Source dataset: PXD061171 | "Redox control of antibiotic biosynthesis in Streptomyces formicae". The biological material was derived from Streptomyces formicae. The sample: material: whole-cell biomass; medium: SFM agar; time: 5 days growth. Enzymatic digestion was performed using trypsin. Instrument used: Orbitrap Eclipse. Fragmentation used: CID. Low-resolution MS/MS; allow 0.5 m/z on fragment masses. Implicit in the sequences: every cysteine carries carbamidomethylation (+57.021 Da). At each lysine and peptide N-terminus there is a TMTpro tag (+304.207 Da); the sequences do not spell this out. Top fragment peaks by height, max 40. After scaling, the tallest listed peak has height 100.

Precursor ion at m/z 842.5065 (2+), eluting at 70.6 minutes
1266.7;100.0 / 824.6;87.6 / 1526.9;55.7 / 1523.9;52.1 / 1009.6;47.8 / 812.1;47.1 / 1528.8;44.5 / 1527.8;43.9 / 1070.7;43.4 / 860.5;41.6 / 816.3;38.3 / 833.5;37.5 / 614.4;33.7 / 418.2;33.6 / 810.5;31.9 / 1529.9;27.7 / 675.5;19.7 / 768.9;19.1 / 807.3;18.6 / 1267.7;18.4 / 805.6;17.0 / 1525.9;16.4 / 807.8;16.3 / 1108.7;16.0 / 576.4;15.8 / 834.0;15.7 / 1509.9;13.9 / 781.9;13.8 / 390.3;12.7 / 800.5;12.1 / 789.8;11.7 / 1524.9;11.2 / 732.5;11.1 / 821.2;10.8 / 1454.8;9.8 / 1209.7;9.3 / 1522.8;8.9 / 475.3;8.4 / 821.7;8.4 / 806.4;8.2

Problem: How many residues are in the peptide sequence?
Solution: It has 14 residues.

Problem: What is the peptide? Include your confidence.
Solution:
1. IGTVGQPLPGSVVR | very high

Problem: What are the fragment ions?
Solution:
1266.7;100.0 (y13) / 824.6;87.6 (y8) / 1526.9;55.7 (n/a) / 1523.9;52.1 (n/a) / 1009.6;47.8 (y10) / 812.1;47.1 (n/a) / 1528.8;44.5 (n/a) / 1527.8;43.9 (n/a) / 1070.7;43.4 (b8) / 860.5;41.6 (b6) / 816.3;38.3 (n/a) / 833.5;37.5 (precursor-H2O(2+)) / 614.4;33.7 (y6) / 418.2;33.6 (b1) / 810.5;31.9 (n/a) / 1529.9;27.7 (n/a) / 675.5;19.7 (b4) / 768.9;19.1 (n/a) / 807.3;18.6 (n/a) / 1267.7;18.4 (y13 13C) / 805.6;17.0 (n/a) / 1525.9;16.4 (n/a) / 807.8;16.3 (n/a) / 1108.7;16.0 (y11) / 576.4;15.8 (b3) / 834.0;15.7 (n/a) / 1509.9;13.9 (b13) / 781.9;13.8 (n/a) / 390.3;12.7 (a1) / 800.5;12.1 (n/a) / 789.8;11.7 (n/a) / 1524.9;11.2 (n/a) / 732.5;11.1 (b5) / 821.2;10.8 (n/a) / 1454.8;9.8 (n/a) / 1209.7;9.3 (y12) / 1522.8;8.9 (n/a) / 475.3;8.4 (b2) / 821.7;8.4 (n/a) / 806.4;8.2 (n/a)

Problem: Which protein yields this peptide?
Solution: Acyl-CoA synthetase (KY5_2116, A0A291Q6R7), residues 393 to 406 (not unique: other genes encoding it, 1).

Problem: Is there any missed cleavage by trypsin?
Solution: No site was missed.

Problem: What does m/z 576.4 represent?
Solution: Ion b3 is the peak at m/z 576.4: the first 3 residues (IGT), charge 1+.

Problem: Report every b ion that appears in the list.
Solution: b1, b2, b3, b4, b5, b6, b8 and b13.